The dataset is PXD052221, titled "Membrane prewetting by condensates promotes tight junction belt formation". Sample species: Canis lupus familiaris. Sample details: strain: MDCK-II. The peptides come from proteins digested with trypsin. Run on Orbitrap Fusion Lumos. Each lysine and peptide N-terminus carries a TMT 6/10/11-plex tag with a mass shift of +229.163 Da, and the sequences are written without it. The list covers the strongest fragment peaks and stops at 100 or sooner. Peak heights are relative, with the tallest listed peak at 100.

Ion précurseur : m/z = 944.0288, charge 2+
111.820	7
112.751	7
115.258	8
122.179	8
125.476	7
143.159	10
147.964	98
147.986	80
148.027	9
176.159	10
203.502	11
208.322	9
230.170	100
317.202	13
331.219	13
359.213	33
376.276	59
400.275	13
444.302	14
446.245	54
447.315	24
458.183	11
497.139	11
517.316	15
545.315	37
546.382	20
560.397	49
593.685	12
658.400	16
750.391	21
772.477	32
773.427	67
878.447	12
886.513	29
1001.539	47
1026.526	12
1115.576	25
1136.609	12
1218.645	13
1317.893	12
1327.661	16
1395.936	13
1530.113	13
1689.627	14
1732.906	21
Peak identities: y1+ +K 376.276, y2+ +A 447.315, y3+ +L 560.397, y5+ +PD 772.477, b1+ +S 317.202, b2+ +E 446.245, b3+ +V 545.315, b4+ +L 658.400, b5+ +D 773.427, b6+ +I 886.513, b7+ +D 1001.539, b8+ +N 1115.576, b10+ +PD 1327.661, a3+ 517.316, tag ion 230.170
First choice: SEVLDIDNPDLAK (confident, 99%)
Chemical formula: C77[13C]8H141N17[15N]2O28
Calculated mass: 1886.0403 Da
Mass error: +1.5 ppm
Matched intensity: 52%
Bond coverage: 11 of 12
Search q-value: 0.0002
Taxon: Canis lupus
Measured neutral mass: 1886.043 Da